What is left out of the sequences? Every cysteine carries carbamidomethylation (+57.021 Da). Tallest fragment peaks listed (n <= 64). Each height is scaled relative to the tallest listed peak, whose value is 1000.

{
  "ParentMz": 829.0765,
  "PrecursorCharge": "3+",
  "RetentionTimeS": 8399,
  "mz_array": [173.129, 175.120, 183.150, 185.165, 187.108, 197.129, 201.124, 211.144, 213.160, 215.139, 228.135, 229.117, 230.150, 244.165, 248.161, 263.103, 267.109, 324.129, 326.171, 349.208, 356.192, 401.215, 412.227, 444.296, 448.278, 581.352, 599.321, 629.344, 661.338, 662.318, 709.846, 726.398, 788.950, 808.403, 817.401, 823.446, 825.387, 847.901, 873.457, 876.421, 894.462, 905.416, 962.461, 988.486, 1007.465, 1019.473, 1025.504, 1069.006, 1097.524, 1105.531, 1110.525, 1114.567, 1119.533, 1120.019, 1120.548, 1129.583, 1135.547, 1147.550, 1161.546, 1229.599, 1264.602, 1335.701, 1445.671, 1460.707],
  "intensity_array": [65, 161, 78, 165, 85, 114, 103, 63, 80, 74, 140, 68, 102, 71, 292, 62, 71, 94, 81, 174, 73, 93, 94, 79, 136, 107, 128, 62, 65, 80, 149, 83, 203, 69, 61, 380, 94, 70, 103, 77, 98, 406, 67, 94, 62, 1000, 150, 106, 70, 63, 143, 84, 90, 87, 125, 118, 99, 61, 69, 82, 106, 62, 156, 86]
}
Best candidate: VQQLMDRFERDFEDLDVTTK
Confidence: 0.90
Modified residues: none | Chemical formula: C107H169N29O37S | Intensity explained: 44% | Bond coverage: 9 of 19 | Organism: Caenorhabditis elegans | Observed mass: 2484.208 Da | Order not fixed by the main ion series: V1-Q2, L4-E9, R10-D11, F12-E13, L15-D16, T19-K20
Peak labels: 248.16: y(2), 349.21: y(3), 448.28: y(4), 228.14: b(2), 356.19: b(3), 1147.55: b(9), 709.85: b(11)++, 847.90: b(13)++, 905.42: b(14)++, 1019.47: b(16)++, 1069.01: b(17)++, 1119.53: b(18)++, 230.15: y(2)-H2O, 1120.55: y(18)-H2O++, 1110.53: b(18)-H2O++, 1161.55: b(19)-NH3++, 173.13: internal-VT-CO, 201.12: internal-VT, 229.12: internal-DL, 263.10: internal-DF

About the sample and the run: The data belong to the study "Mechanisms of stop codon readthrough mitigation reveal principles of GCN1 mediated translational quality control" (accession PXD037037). The study's record names Caenorhabditis elegans and Homo sapiens. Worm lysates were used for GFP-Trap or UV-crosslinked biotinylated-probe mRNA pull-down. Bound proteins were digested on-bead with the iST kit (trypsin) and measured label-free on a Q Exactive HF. Digested with trypsin. Tandem mass spectra were obtained on Q Exactive HF by means of HCD fragmentation.